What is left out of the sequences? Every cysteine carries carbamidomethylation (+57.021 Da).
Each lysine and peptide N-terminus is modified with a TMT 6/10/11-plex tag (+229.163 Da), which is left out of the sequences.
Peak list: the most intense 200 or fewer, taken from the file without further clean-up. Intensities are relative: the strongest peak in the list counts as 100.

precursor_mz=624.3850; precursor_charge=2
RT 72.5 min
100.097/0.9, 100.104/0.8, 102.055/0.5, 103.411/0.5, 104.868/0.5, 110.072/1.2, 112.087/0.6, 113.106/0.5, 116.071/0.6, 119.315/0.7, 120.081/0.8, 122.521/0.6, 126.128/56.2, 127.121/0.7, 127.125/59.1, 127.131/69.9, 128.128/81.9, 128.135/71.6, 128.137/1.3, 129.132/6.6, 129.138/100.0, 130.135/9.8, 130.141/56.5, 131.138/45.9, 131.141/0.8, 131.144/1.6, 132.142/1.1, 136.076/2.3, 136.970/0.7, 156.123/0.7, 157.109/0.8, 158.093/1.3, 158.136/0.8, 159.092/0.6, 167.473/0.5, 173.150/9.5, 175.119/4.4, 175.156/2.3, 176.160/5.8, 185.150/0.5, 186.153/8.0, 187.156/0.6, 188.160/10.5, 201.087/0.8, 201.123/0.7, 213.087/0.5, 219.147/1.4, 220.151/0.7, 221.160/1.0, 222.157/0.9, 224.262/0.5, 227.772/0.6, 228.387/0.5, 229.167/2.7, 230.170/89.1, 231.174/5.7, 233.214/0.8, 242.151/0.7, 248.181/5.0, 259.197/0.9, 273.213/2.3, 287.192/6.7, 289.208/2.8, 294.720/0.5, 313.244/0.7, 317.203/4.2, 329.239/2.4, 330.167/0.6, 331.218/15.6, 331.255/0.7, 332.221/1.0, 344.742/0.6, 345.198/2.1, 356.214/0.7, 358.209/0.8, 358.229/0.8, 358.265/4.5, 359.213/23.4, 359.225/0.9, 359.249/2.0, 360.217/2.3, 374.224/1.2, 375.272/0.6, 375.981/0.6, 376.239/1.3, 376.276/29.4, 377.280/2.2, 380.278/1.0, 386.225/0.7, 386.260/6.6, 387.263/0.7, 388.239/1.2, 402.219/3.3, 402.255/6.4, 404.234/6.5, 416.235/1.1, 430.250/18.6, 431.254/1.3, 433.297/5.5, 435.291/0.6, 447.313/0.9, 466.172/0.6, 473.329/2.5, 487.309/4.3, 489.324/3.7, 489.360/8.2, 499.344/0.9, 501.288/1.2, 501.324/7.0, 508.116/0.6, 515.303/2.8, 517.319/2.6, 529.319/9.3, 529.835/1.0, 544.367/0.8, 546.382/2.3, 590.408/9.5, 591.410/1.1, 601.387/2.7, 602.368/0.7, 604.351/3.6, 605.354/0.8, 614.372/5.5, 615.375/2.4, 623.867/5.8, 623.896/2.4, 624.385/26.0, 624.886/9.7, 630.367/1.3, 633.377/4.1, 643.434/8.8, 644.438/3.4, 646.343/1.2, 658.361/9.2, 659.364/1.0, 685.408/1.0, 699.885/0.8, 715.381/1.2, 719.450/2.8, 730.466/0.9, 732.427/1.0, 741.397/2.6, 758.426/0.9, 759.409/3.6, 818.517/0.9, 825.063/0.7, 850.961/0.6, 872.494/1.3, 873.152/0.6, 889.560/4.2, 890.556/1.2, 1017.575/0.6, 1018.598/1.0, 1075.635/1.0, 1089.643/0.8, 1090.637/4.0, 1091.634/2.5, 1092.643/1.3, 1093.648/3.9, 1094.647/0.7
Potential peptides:
- EAVETLK | high, 99%
PTMs: only the fixed ones; Chemical formula: C50[13C]8H100N10[15N]2O17; Precursor error: +1.3 ppm; Observed mass: 1246.755 Da
Fragment assignments: 102.055 = imm(E), 126.128 = reporter ion, 127.121 = reporter ion, 127.125 = reporter ion, 127.131 = reporter ion, 128.128 = reporter ion, 128.135 = reporter ion, 128.137 = reporter ion, 129.132 = reporter ion, 129.138 = reporter ion, 130.135 = reporter ion, 130.141 = reporter ion, 131.138 = reporter ion, 131.141 = reporter ion, 131.144 = reporter ion, 132.142 = reporter ion M+1, 230.170 = tag ion, 231.174 = tag ion M+1, 330.167 = int VET, 331.218 = a1, 332.221 = a1 M+1, 358.265 = y1-H2O, 359.213 = b1, 359.249 = y1-NH3, 360.217 = b1 M+1, 376.276 = y1, 377.280 = y1 M+1, 402.255 = a2, 430.250 = b2, 431.254 = b2 M+1, 489.360 = y2, 501.324 = a3, 529.319 = b3, 590.408 = y3, 591.410 = y3 M+1, 624.385 = precursor++, 624.886 = precursor++ M+1, 630.367 = a4, 658.361 = b4, 659.364 = b4 M+1, 719.450 = y4, 741.397 = b5-H2O, 759.409 = b5, 818.517 = y5, 872.494 = b6, 889.560 = y6, 890.556 = y6 M+1

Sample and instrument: Sampled organism(s): Emiliania huxleyi. Cleaved with trypsin. How were the spectra acquired? On Q Exactive HF, using HCD.